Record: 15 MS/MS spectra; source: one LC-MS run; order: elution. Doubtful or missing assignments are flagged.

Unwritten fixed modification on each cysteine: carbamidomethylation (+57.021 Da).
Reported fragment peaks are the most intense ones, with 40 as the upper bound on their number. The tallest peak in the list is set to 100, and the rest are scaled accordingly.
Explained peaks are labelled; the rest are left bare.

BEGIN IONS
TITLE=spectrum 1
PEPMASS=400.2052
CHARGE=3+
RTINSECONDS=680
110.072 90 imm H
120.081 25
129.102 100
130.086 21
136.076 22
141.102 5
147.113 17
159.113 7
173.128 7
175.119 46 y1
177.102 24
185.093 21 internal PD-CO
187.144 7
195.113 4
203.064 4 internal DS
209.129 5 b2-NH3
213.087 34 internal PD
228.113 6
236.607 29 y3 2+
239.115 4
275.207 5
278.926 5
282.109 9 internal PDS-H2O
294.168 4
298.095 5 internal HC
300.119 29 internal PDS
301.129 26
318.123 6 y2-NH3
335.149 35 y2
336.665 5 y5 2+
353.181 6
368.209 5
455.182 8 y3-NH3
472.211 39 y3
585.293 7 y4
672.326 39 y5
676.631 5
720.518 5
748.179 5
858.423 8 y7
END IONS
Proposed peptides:
1. KPDSVSLHCR | 0.99
Backbone bonds with an ion: 6 of 9
Protein: Ribonucleases P/MRP protein subunit POP1 (POP1, Q99575)
Protein positions: 473-482
Organism: Homo sapiens
Neutral mass: 1197.594 Da
Order not fixed by the main ion series: K1-D3, S4-V5

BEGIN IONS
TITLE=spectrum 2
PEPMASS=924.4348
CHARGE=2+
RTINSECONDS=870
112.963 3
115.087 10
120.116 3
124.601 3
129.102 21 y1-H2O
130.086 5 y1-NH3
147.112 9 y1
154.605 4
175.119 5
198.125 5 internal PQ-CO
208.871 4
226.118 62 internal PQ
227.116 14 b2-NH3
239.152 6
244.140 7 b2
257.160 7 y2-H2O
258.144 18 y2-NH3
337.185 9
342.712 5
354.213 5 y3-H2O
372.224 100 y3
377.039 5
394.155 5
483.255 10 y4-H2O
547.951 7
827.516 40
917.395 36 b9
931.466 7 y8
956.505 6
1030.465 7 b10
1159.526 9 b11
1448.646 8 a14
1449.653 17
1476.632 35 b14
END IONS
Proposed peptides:
1. SRPTSEGSDIESTEPQK | 0.90
Backbone bonds with an ion: 6 of 16
Protein: La-related protein 7 (LARP7, Q4G0J3)
Protein positions: 254-270
Organism: Homo sapiens
Neutral mass: 1846.855 Da
Order not fixed by the main ion series: S1-R2, P3-D9, S12-E14, P15-Q16

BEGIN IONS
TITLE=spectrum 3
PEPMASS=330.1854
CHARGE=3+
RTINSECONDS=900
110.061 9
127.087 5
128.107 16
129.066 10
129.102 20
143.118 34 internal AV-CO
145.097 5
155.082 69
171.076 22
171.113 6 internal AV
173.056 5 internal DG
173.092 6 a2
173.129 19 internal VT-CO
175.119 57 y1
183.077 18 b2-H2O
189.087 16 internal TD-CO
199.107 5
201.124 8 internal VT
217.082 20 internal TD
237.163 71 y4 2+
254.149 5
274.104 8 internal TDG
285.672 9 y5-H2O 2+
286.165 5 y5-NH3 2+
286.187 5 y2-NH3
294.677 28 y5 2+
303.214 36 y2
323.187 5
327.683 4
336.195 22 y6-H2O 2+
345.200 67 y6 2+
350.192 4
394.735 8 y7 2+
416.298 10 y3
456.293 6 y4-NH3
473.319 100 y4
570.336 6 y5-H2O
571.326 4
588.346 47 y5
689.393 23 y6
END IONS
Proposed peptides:
1. EAVTDGLKR | 0.99
Backbone bonds with an ion: 7 of 8
Protein: DNA repair protein RAD52 homolog (RAD52, P43351)
Protein positions: 145-153
Organism: Homo sapiens
Neutral mass: 987.534 Da
Order not fixed by the main ion series: E1-A2

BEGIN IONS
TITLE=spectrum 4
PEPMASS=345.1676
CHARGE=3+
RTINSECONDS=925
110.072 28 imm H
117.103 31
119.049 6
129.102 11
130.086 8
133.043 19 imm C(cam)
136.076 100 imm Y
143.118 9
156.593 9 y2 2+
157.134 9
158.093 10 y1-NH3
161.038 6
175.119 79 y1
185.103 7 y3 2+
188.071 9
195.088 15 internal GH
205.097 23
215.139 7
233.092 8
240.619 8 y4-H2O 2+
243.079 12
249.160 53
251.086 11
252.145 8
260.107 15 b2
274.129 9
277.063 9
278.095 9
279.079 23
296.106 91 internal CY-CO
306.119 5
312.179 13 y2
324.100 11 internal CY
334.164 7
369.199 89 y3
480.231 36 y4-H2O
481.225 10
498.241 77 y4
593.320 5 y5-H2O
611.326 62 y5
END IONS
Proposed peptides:
1. VCYIEGHR | 0.99
Backbone bonds with an ion: 6 of 7
Protein: DNA repair protein RAD52 homolog (RAD52, P43351)
Protein positions: 63-70
Organism: Homo sapiens
Neutral mass: 1032.481 Da
Order not fixed by the main ion series: V1-C2

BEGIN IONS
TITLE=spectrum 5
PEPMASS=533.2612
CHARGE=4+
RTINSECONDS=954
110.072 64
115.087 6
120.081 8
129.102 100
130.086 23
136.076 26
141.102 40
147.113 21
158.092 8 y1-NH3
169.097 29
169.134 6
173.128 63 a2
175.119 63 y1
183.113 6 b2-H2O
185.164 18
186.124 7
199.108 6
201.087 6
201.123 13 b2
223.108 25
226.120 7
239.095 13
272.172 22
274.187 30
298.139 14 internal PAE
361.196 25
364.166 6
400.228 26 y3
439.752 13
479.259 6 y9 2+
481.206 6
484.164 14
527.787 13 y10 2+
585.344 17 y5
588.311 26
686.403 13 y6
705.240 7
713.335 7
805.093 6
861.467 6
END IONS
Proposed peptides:
1. SLCREEAETPAEATGKPQR | 0.90
Backbone bonds with an ion: 7 of 18
Protein: Protein KRI1 homolog (KRI1, Q8N9T8)
Protein positions: 589-607
Organism: Homo sapiens
Neutral mass: 2129.016 Da
Order not fixed by the main ion series: S1-L2, C3-T9, A11-A13, G15-K16, P17-Q18

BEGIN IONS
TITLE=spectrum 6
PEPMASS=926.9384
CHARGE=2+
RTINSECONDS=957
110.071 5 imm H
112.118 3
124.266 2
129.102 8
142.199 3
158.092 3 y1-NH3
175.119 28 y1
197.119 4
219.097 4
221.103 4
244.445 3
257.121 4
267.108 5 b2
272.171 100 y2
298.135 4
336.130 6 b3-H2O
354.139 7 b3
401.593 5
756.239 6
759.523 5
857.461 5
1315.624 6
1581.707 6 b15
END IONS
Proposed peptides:
1. EHSPSESEKEVVGADPR | 0.90
Backbone bonds with an ion: 4 of 16
Protein: Transcriptional repressor NF-X1 (NFX1, Q12986)
Protein positions: 148-164
Organism: Homo sapiens
Neutral mass: 1851.862 Da
Order not fixed by the main ion series: E1-H2, P4-D15

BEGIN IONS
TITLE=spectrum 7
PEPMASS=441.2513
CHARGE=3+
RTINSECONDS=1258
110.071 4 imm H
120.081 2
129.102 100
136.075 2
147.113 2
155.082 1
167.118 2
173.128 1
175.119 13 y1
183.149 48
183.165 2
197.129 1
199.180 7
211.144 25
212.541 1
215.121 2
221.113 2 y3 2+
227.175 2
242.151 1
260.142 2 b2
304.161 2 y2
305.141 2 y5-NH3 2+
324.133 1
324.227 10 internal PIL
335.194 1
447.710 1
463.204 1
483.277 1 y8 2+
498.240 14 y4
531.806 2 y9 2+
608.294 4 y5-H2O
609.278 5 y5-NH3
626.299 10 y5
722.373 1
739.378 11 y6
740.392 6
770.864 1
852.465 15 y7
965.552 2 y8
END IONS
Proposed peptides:
1. MKPILLQGHER | 0.99
Backbone bonds with an ion: 9 of 10
Protein: Eukaryotic translation initiation factor 3 subunit I (EIF3I, Q13347)
Protein positions: 1-11
Organism: Homo sapiens
Neutral mass: 1320.732 Da
Order not fixed by the main ion series: M1-K2

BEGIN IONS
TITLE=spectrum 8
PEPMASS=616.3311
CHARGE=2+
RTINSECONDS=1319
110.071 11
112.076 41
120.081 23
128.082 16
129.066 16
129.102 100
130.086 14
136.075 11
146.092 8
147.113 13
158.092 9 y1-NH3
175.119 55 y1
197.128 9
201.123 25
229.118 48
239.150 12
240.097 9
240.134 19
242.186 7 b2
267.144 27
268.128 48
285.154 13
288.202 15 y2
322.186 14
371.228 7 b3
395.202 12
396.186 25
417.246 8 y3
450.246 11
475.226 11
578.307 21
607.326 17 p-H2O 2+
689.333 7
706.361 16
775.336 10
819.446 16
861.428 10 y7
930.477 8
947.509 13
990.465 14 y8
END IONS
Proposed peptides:
1. IKELSEDEIR | 0.98
Backbone bonds with an ion: 5 of 9
Protein: 52 kDa repressor of the inhibitor of the protein kinase (THAP12, O43422)
Protein positions: 103-112
Organism: Homo sapiens
Neutral mass: 1230.648 Da
Order not fixed by the main ion series: I1-K2, L4-D7

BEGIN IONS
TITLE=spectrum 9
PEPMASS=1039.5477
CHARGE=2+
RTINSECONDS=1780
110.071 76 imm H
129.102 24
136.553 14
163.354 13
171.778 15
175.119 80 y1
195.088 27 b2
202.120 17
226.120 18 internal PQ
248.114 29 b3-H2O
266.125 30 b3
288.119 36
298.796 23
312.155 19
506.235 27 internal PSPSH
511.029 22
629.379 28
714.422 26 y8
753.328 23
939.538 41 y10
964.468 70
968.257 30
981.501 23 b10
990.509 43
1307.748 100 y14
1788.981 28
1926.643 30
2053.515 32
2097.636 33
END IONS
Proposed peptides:
1. HGAPSPSHPISAPQAAAAAALR | 0.90
Backbone bonds with an ion: 7 of 21
Protein: Nuclear pore complex protein Nup214 (NUP214, P35658)
Protein positions: 1077-1098
Organism: Homo sapiens
Neutral mass: 2077.081 Da
Order not fixed by the main ion series: H1-G2, P4-H8, P9-I10, S11-A12, P13-Q14, A15-L21

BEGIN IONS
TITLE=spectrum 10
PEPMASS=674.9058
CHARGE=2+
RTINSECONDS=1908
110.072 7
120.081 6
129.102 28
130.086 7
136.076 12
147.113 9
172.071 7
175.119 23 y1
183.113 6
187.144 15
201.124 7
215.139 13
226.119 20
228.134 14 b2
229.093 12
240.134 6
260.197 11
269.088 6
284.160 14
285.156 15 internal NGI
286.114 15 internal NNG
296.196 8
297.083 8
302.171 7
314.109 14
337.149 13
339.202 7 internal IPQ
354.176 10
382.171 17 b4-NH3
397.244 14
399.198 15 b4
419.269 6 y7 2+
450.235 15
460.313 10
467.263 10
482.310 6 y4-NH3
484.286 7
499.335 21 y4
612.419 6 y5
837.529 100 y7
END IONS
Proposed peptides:
1. LNNGIPQIPVKR | 0.99
Backbone bonds with an ion: 6 of 11
Protein: 3'-5' RNA helicase YTHDC2 (YTHDC2, Q9H6S0)
Protein positions: 170-181
Organism: Homo sapiens
Neutral mass: 1347.797 Da
Order not fixed by the main ion series: L1-N2, N3-G4, P6-Q7, P9-K11

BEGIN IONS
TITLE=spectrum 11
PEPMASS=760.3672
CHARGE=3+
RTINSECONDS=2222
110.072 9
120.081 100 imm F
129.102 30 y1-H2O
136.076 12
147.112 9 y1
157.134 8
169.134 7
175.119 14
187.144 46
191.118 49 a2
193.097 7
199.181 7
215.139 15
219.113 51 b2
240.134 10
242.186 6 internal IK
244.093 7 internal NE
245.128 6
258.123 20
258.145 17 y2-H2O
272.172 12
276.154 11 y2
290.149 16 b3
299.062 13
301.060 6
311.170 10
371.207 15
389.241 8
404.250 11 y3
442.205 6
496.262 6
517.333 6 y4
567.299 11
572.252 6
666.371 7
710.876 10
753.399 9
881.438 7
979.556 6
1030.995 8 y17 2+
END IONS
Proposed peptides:
1. FAALDNEEEDKEEEIIKEK | 0.90
Backbone bonds with an ion: 6 of 18
Protein: ATP-binding cassette sub-family F member 1 (ABCF1, Q8NE71)
Protein positions: 193-211
Organism: Homo sapiens
Neutral mass: 2278.080 Da
Order not fixed by the main ion series: F1-A2, L4-I15

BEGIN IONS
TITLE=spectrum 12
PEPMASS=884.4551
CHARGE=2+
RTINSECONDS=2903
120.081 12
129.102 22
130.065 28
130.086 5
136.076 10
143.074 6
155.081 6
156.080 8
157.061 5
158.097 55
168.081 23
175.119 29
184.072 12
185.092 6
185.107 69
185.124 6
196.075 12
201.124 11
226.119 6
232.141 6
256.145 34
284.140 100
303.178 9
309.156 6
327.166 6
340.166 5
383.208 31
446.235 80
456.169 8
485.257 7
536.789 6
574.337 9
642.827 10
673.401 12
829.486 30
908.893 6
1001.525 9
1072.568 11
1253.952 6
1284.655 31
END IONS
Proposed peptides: no confident match
Neutral mass: 1766.896 Da

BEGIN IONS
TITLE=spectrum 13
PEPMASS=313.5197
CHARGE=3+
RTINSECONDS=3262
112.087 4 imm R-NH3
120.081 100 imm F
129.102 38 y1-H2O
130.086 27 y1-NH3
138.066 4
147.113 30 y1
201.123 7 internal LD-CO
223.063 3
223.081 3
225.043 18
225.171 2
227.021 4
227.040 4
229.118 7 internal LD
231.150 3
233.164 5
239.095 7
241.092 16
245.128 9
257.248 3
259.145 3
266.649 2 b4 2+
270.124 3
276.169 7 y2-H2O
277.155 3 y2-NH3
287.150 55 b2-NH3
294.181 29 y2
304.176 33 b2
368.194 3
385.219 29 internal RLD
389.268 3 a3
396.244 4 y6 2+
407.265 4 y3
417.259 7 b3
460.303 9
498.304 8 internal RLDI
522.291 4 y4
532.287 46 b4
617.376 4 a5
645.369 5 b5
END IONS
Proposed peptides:
1. FRLDIFK | 0.99
Backbone bonds with an ion: 6 of 6
Protein: La-related protein 1 (LARP1, Q6PKG0)
Protein positions: 966-972
Organism: Homo sapiens
Neutral mass: 937.537 Da
Order not fixed by the main ion series: none

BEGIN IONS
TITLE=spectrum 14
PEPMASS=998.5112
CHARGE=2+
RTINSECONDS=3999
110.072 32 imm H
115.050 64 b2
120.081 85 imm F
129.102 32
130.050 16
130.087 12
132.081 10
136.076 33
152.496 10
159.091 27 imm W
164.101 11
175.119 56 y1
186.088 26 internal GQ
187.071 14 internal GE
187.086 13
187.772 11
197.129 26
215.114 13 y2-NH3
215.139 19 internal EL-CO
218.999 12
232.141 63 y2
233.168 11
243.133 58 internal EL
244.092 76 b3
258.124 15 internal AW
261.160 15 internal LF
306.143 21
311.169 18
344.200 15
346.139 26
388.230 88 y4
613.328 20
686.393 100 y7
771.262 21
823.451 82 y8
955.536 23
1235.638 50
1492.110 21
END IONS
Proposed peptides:
1. GGELFAWGQNLHGQLGVGR | 0.90
Backbone bonds with an ion: 7 of 18
Protein: E3 ISG15--protein ligase HERC5 (HERC5, Q9UII4)
Protein positions: 156-174
Organism: Homo sapiens
Neutral mass: 1995.008 Da
Order not fixed by the main ion series: L4-L11, G13-L15, G16-V17

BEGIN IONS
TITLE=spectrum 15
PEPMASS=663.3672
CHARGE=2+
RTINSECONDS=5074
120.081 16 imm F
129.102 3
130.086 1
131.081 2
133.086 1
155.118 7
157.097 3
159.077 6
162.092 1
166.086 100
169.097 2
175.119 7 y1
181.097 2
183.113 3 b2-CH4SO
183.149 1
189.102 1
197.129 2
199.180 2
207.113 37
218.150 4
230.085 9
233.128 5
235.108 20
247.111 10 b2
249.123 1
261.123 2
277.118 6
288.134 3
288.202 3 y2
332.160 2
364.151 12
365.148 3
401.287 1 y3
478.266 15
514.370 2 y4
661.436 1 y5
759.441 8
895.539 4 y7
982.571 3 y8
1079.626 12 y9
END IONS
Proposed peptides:
1. VM(ox)PSSFFLLLR | 0.99
Backbone bonds with an ion: 8 of 10
Protein: TIP41-like protein (TIPRL, O75663)
Protein positions: 174-184
Organism: Homo sapiens
Neutral mass: 1324.720 Da
Order not fixed by the main ion series: V1-M2, S5-F6

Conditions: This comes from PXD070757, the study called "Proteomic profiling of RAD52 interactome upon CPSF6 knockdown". Organism of origin: Homo sapiens. The sample: strain: HEK293T; material: cells; treatment: RAD52-FLAG bait; extract: anti-FLAG immunoprecipitation. The proteins had been digested by trypsin. Measured on Q Exactive (HCD).